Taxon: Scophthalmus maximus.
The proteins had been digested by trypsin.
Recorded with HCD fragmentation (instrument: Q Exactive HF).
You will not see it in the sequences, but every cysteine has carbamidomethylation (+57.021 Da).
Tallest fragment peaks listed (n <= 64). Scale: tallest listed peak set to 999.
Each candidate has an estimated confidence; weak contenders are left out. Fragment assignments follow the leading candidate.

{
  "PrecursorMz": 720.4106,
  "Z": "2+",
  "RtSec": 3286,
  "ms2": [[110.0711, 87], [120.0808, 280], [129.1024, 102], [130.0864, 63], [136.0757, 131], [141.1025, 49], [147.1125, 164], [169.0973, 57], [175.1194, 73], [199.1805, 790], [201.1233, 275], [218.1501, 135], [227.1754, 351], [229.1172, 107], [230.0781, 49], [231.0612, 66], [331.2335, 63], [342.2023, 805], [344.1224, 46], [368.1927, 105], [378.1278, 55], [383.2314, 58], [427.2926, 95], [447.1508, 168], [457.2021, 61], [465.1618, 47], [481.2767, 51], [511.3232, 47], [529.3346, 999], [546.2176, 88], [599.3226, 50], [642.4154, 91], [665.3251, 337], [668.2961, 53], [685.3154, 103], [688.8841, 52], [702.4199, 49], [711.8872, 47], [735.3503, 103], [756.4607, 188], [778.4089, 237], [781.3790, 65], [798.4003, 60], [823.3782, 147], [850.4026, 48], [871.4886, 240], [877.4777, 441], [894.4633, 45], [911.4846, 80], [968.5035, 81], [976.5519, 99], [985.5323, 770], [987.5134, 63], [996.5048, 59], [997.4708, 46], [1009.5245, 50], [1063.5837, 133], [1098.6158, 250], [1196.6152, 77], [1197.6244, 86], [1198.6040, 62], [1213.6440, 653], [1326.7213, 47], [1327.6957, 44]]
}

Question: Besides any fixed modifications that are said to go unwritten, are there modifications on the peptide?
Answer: No modification to report.

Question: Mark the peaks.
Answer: [(129.10, "y1-H2O"), (130.09, "y1-NH3"), (147.11, "y1"), (199.18, "a2"), (201.12, "y2-NH3"), (218.15, "y2"), (227.18, "b2"), (229.12, "internal LD"), (230.08, "internal ND"), (331.23, "y3"), (342.20, "b3"), (344.12, "internal NDN"), (383.23, "internal PTLA"), (457.20, "internal INDN"), (511.32, "y5-H2O"), (529.33, "y5"), (642.42, "y6"), (756.46, "y7"), (781.38, "b7-NH3"), (798.40, "b7"), (871.49, "y8"), (894.46, "b8-NH3"), (911.48, "b8"), (968.50, "y9-NH3"), (985.53, "y9"), (1098.62, "y10"), (1196.62, "y11-NH3"), (1197.62, "y11-NH3 M+1"), (1213.64, "y11"), (1326.72, "y12")]

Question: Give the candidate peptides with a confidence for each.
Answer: LLDINDNIPTLAK
How sure: 99%

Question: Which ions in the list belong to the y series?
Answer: y1, y2, y3, y5, y6, y7, y8, y9, y10, y11 and y12.

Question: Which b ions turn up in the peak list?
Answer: b2, b3, b7 and b8.

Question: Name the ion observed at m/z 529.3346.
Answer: m/z 529.3346 represents y5, namely the last 5 residues (PTLAK), charge 1+.